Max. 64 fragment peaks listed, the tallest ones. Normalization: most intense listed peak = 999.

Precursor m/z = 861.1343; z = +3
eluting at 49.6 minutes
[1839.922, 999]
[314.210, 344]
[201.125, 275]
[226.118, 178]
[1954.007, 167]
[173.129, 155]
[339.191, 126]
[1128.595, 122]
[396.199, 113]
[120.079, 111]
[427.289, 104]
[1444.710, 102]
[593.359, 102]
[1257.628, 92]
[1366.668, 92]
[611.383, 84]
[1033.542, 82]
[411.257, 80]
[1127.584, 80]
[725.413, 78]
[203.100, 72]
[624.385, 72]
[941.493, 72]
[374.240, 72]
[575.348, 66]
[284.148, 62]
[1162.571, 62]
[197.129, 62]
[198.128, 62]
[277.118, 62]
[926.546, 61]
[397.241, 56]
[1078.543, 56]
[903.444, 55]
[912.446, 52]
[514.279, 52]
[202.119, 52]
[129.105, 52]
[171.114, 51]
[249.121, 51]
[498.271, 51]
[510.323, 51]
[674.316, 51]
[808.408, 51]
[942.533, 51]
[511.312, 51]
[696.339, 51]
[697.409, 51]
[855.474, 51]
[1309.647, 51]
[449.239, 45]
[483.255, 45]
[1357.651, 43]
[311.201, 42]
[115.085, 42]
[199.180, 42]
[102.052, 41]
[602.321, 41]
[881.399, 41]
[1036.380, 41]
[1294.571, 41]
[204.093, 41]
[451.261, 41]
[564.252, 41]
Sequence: SLLLTTIPQIGSTEWSETLHNLK
Certainty: 90%
Monoisotopic mass: 2580.3799 Da
Precursor error: +0.4 ppm
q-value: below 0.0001
Peak labels: y16 at 1839.922, b3 at 314.210, b2 at 201.125, PQ internal at 226.118, a2 at 173.129, b4 at 427.289, y12 at 1444.710, b6-H2O at 611.383, y9 at 1127.584, y5 at 624.385, y8 at 941.493, y3 at 374.240, IG internal at 171.114, b5-H2O at 510.323, parent-NH3+++ at 855.474, PQIGS internal at 483.255, y11 at 1357.651

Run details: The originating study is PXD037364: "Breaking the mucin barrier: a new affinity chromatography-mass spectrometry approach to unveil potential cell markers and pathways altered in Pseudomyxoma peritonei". Species listed for the study: Homo sapiens and Trypanosoma cruzi cruzi. The digest was prepared with trypsin. Tandem mass spectra were obtained on TripleTOF 6600.